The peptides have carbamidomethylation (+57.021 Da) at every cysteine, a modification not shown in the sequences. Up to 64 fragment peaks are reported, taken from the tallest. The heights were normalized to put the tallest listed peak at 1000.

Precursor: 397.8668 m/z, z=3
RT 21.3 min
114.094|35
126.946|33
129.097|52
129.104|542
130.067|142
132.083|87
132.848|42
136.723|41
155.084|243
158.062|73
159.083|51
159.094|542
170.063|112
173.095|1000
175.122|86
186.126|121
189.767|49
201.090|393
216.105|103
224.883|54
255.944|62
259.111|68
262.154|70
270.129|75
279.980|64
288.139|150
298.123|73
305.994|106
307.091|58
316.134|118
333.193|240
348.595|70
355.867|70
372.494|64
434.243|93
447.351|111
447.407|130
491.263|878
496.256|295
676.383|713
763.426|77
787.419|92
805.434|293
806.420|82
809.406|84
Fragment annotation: y1 +R (175.12) | y2 +S (262.15) | y3 +A (333.19) | y4 +T (434.24) | y5 +G (491.26) | y7 +GK (676.38) | y8 +E (805.43) | y9^2 +W (496.26) | b2 +AE (201.09) | y8-H2O (787.42) | a2 (173.10) | GK internal (186.13) | EW-CO internal (288.14) | EW-H2O internal (298.12) | EW internal (316.13) | imm. W (159.09)
Call: AEWEGKGTASR
Assignment confidence: 99%
Calculated monoisotopic mass: 1190.5680 Da
Intensity explained: 65%
Species: Homo sapiens
Neutral mass: 1190.579 Da
Stretches of unproven order: A1-E2, G5-K6

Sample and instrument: Organism of origin: Homo sapiens. The proteins underwent trypsin digestion. Fragmentation | HCD.